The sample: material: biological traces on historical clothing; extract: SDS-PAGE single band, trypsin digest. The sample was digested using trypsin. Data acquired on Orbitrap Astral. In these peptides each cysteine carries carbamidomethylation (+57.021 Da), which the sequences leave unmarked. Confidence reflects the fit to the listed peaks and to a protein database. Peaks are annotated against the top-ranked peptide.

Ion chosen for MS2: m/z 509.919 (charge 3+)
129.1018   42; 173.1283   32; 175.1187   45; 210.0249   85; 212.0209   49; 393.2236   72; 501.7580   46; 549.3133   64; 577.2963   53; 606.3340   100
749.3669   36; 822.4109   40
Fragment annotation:
175.1187  y1 +R
393.2236  y3 +AF
549.3133  y5 +GV
606.3340  y6 +G
822.4109  y8 +SE
577.2963  b5
Suggested sequence: KAYDVESEGGVAFR (90%)
Molecular formula: C67H102N18O23 | Calculated mass: 1526.7365 Da | Bond coverage: 6 of 13 | Order not fixed by the main ion series: K1-V5, S7-E8, G10-V11, A12-F13